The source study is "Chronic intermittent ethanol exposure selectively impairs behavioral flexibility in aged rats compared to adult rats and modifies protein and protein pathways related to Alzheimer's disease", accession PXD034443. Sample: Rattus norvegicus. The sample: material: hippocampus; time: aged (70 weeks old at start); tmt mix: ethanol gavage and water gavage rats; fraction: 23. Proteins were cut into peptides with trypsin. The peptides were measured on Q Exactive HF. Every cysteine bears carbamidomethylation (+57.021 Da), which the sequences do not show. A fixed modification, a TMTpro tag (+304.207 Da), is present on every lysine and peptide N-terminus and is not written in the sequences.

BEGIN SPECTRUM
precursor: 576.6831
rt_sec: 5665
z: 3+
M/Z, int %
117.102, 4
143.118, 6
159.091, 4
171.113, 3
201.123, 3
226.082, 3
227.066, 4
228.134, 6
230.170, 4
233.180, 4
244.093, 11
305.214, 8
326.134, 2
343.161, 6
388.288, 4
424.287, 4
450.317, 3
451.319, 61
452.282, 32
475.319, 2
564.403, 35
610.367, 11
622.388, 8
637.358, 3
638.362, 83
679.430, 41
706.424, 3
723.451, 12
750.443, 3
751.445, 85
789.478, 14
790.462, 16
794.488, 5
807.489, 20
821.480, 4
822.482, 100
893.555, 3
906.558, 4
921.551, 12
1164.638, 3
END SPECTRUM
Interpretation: FWLAVQDLK (secure, 99%)
PTMs: only the fixed ones
Molecular formula: C71[13C]14H132N14[15N]4O19
Theoretical neutral mass: 1727.0267 Da
Precursor error: +0.4 ppm
Cleavages seen: 8 of 8
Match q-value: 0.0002
Observed mass: 1727.027 Da
Order not fixed by the main ion series: none
Fragment assignments:
b4: 822.482
b3: 751.445
b2: 638.362
y1: 451.319
y3: 679.430
y2: 564.403
b1: 452.282
y4: 807.489
y4-NH3: 790.462
y4-H2O: 789.478
a3: 723.451
b5: 921.551
int QD: 244.093
a2: 610.367
whole tag: 305.214
int AV-CO: 143.118
int VQD: 343.161
int VQ: 228.134
a4: 794.488
a1: 424.287
imm W: 159.091
y5: 906.558
int AV: 171.113
b7: 1164.638
a5: 893.555